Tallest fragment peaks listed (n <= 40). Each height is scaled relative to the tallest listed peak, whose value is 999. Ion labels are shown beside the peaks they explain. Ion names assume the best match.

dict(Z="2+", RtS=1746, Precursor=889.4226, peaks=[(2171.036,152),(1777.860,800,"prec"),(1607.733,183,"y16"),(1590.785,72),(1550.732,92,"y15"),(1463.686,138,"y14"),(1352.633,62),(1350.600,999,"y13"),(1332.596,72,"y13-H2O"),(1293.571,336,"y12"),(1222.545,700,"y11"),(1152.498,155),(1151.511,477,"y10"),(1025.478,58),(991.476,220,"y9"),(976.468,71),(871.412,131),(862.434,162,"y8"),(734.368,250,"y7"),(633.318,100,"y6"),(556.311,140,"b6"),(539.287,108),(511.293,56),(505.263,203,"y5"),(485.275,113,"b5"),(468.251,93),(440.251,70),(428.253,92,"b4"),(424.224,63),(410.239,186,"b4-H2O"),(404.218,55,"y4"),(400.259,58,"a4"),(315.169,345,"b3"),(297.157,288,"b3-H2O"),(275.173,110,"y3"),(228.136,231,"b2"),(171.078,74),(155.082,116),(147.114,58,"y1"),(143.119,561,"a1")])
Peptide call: [Carbamidomethyl]-LGSLGAAC[Carbamidomethyl]EQTQTEGAK (0.70)

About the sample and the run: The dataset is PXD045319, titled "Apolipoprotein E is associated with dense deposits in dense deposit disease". organism=Homo sapiens. Sample details: material: laser-microdissected glomeruli (FFPE kidney biopsy); clinical group: dense deposit disease. For digestion, trypsin was used.